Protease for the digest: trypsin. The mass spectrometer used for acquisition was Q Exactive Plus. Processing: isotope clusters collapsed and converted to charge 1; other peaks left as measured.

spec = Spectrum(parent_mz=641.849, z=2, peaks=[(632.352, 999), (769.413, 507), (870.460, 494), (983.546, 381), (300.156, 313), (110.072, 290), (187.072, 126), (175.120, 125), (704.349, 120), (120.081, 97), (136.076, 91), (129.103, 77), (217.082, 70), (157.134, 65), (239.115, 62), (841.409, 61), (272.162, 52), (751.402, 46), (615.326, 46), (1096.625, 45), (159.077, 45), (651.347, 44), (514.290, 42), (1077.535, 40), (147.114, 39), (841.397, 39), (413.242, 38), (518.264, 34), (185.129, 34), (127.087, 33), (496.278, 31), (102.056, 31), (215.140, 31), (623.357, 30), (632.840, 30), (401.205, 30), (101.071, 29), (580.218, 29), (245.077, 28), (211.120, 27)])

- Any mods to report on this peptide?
  Negative.

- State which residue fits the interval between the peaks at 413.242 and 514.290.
  Measured gap 101.048 versus residue mass 101.048: a match to threonine (T).

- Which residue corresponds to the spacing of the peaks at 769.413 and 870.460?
  The spacing comes out at 101.047. That corresponds to threonine (T), residue mass 101.048.

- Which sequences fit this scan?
  DAILTHPVFNR
Est. probability: 0.99

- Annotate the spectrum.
  110.072,imm(H)
120.081,imm(F)
157.134,internal AI-CO
159.077,a2
175.120,y1
185.129,internal AI
187.072,b2
211.120,internal TH-CO
215.140,internal LT
239.115,internal TH
272.162,a3
300.156,b3
413.242,b4
496.278,b5-H2O
514.290,b5
615.326,y5-NH3
623.357,a6
632.352,y5
632.840,precursor-H2O(2+)
651.347,b6
769.413,y6
870.460,y7
983.546,y8
1096.625,y9

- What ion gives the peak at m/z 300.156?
  m/z: 300.156 | Ion: b3 | Description: the first 3 residues (DAI), charge 1+

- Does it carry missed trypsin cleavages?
  Zero.

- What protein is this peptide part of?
  Glycine dehydrogenase (decarboxylating) (gcvP, A0A2T4XXP2), residues 471 to 481.

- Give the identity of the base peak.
  The ion observed at m/z 632.352 is y5. It represents the last 5 residues (PVFNR), charge 1+.